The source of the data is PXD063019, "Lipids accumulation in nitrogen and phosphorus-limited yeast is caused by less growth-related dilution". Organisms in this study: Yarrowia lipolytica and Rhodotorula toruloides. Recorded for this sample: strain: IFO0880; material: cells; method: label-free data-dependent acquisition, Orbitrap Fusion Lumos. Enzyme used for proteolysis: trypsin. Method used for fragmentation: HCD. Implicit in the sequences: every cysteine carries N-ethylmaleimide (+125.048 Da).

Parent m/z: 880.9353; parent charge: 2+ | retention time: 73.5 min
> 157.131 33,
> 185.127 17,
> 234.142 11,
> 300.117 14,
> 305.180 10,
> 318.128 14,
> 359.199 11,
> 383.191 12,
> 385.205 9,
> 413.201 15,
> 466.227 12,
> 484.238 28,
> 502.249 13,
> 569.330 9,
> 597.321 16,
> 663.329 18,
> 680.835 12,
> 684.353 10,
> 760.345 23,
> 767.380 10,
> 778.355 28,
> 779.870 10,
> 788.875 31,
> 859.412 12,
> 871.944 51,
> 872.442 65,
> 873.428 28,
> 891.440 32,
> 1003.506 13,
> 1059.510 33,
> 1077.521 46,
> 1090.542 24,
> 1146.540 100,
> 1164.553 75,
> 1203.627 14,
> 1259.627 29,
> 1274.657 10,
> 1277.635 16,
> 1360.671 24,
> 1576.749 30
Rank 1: AISET[Dehydrated]ISWLDASAEASK (confidence 45%); alternatively AISETIS[Dehydrated]WLDASAEASK (confidence 25%); alternatively AISETISWLD[Dehydrated]ASAEASK (confidence 15%); alternatively anything else (confidence 15%)
Identified fragments, assuming the first:
m/z 1146.540: y11-18
m/z 1164.553: y11
m/z 1077.521: y10
m/z 1059.510: y10-18
m/z 157.131: a2
m/z 891.440: y9
m/z 788.875: y15(2+)
m/z 1576.749: y15
m/z 1259.627: y12-18
m/z 778.355: y8
m/z 873.428: y9-18
m/z 484.238: b5
m/z 1360.671: y13
m/z 760.345: y8-18
m/z 663.329: y7
m/z 185.127: b2
m/z 1277.635: y12
m/z 597.321: b6
m/z 413.201: ISET[Dehydrated] internal
m/z 300.117: SET[Dehydrated] internal
m/z 680.835: y13(2+)
m/z 383.191: b4-18
m/z 466.227: b5-18
m/z 234.142: y2
m/z 305.180: y3
m/z 779.870: y15-18(2+)
m/z 684.353: b7
m/z 569.330: a6